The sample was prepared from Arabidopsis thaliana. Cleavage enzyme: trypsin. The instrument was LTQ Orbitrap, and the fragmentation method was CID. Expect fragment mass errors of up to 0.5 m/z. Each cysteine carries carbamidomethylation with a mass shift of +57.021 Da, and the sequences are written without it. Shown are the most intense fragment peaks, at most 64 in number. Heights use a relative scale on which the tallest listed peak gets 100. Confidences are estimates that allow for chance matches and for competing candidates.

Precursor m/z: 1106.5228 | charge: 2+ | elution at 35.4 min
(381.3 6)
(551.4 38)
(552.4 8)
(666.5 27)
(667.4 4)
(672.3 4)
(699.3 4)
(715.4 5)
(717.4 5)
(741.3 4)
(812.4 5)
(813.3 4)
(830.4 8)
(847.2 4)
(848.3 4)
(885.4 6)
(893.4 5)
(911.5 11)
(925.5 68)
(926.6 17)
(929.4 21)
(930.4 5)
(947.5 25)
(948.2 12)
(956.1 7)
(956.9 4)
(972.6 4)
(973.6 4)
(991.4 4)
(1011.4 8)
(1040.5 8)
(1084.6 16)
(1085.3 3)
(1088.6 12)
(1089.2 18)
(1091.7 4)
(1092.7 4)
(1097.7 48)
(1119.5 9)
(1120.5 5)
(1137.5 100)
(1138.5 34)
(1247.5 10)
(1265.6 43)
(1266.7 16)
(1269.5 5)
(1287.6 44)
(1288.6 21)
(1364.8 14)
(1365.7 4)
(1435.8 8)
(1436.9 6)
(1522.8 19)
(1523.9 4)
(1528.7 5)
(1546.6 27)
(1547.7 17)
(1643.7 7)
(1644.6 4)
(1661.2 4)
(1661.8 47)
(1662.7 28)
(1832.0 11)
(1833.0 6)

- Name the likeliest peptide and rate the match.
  {"TAEW[Dioxidation]GLSAVKPDSGDDGISFK": "85%"}

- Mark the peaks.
  y3 381.3
y5 551.4
y5 13C 552.4
y6 666.5
y6 13C 667.4
b6-H2O 672.3
b8-H2O 830.4
y17²⁺ 847.2
y9 925.5
y9 13C 926.6
b9-H2O 929.4
b9 947.5
y18²⁺ 956.1
y10 1040.5
p-H2O²⁺ 1097.7
y11-H2O 1119.5
y11 1137.5
y11 13C 1138.5
y12 1265.6
y12 13C 1266.7
b12-H2O 1269.5
b12 1287.6
b12 13C 1288.6
y13 1364.8
y13 13C 1365.7
y14 1435.8
y14 13C 1436.9
y15 1522.8
y15 13C 1523.9
b15-H2O 1528.7
b15 1546.6
b15 13C 1547.7
b16-H2O 1643.7
b16-H2O 13C 1644.6
b16 1661.8
b16 13C 1662.7
b18 1832.0
b18 13C 1833.0

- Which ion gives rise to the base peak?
  m/z 1137.5 is labelled y11, which refers to the last 11 residues (PDSGDDGISFK), charge 1+.

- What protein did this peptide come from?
  Phototropin-2 (PHOT2, P93025), residues 70 to 90; it is shared, with other genes numbering 1.

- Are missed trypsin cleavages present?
  None.

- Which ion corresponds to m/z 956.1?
  It is y18²⁺ at m/z 956.1: the last 18 residues (WGLSAVKPDSGDDGISFK), charge 2+.